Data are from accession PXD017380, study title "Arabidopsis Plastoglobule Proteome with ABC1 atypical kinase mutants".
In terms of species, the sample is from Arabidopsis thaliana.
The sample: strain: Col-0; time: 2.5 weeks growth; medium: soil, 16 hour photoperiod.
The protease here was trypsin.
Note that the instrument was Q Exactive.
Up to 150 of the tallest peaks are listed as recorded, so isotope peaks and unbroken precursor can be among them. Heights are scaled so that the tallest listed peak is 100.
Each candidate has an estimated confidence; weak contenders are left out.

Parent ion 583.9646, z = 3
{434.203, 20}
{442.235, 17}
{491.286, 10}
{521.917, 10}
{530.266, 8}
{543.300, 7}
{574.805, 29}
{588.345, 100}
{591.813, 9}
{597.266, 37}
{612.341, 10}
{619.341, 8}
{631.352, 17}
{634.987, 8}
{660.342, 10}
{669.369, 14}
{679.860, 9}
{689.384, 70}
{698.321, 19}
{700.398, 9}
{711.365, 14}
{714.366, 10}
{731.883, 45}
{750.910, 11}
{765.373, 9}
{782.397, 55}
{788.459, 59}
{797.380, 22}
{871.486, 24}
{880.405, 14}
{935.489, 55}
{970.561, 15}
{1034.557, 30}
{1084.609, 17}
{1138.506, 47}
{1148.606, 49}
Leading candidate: DATSNLNVM[+15.9949]VTPTDKK
P(correct): 0.99
Not ruled out: n/a
Modifications: oxidation on M9
Explained intensity: 70%
Backbone bonds with an ion: 10 of 15
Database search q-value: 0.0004
Measured neutral mass: 1748.872 Da
Specificity: one end was not made by the enzyme
Order not shown by the fragments: D1-A2, S4-N5, T13-K16
Peak identities: 491.286 -> y4+ | 588.345 -> y5+ | 689.384 -> y6+ | 788.459 -> y7+ | 935.489 -> y8+ | 1034.557 -> y9+ | 1148.606 -> y10+ | 574.805 -> y10++ | 631.352 -> y11++ | 731.883 -> y13++ | 782.397 -> y14++ | 871.486 -> y8-CH4SO+ | 970.561 -> y9-CH4SO+ | 1084.609 -> y10-CH4SO+ | 679.860 -> y12-NH3++ | 698.321 -> b7-H2O+ | 797.380 -> b8-H2O+